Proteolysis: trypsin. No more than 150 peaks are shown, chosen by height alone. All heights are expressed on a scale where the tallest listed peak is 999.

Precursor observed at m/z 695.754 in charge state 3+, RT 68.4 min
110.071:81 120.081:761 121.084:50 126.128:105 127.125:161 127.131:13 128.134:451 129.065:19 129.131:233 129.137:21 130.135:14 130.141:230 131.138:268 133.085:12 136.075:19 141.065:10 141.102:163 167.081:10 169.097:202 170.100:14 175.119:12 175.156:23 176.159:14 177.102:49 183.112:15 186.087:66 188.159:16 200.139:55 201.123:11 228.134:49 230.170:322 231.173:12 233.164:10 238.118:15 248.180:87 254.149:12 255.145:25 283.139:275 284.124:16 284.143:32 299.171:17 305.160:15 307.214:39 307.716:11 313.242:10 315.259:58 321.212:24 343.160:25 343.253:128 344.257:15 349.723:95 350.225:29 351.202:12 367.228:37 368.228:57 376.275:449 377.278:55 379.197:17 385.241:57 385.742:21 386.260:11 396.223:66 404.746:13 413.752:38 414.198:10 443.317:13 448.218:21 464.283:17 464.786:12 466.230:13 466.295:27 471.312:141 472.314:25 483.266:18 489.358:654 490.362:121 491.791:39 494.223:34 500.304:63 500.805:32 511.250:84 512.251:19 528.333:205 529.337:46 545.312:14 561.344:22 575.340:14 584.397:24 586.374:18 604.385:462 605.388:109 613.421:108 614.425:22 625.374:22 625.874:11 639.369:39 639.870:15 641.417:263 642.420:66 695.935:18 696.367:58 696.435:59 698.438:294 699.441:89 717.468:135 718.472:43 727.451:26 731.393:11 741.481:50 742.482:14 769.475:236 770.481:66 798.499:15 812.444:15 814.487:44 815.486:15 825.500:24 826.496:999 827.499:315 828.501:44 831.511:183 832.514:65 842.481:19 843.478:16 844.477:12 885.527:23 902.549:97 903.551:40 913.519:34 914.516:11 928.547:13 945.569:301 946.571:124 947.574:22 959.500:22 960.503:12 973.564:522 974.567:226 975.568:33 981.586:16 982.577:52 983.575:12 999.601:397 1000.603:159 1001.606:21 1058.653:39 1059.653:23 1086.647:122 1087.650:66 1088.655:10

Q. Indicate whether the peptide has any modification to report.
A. Yes. Modification entry: a TMT 6/10/11-plex tag on the N-terminus and a TMT 6/10/11-plex tag on K16.

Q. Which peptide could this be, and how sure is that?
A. [+229.1629]-IQGIGAGFIPANLDLK[+229.1629]
Confidence in the match: 99%
Runners-up: -

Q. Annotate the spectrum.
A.
immonium F: 120.081
immonium F isotope: 121.084
reporter ion: 126.128
reporter ion: 127.125
reporter ion: 127.131
reporter ion: 128.134
internal GA: 129.065
reporter ion: 129.131
reporter ion: 129.137
reporter ion: 130.135
reporter ion: 130.141
reporter ion: 131.138
internal PA-CO: 141.102
internal PA: 169.097
internal PA isotope: 170.100
internal QG: 186.087
internal NL-CO: 200.139
internal NL: 228.134
cleaved tag: 230.170
cleaved tag isotope: 231.173
internal PAN: 283.139
internal PAN isotope: 284.143
internal QGI: 299.171
a1: 315.259
internal NLD: 343.160
b1: 343.253
b1 isotope: 344.257
y1: 376.275
y1 isotope: 377.278
internal IPAN: 396.223
internal ANLD: 414.198
a2: 443.317
b2: 471.312
b2 isotope: 472.314
y2: 489.358
y2 isotope: 490.362
y7-NH3²⁺: 491.791
y7²⁺: 500.304
y7²⁺ isotope: 500.805
internal PANLD: 511.250
internal PANLD isotope: 512.251
b3: 528.333
b3 isotope: 529.337
y3-H2O: 586.374
y3: 604.385
y3 isotope: 605.388
a4: 613.421
a4 isotope: 614.425
b4: 641.417
b4 isotope: 642.420
b5: 698.438
b5 isotope: 699.441
y4: 717.468
y4 isotope: 718.472
a6: 741.481
a6 isotope: 742.482
b6: 769.475
b6 isotope: 770.481
a7: 798.499
y5-NH3: 814.487
y5-NH3 isotope: 815.486
b7: 826.496
b7 isotope: 827.499
b7 2nd isotope: 828.501
y5: 831.511
y5 isotope: 832.514
y6-NH3: 885.527
y6: 902.549
y6 isotope: 903.551
a8: 945.569
a8 isotope: 946.571
a8 2nd isotope: 947.574
b8: 973.564
b8 isotope: 974.567
b8 2nd isotope: 975.568
y7-H2O: 981.586
y7-NH3: 982.577
y7-NH3 isotope: 983.575
y7: 999.601
y7 isotope: 1000.603
y7 2nd isotope: 1001.606
a9: 1058.653
a9 isotope: 1059.653
b9: 1086.647
b9 isotope: 1087.650
b9 2nd isotope: 1088.655

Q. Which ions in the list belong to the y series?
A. y1, y2, y3, y4, y5, y6 and y7.

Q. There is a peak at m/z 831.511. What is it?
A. m/z 831.511 is y5: the last 5 residues (NLDLK), charge 1+.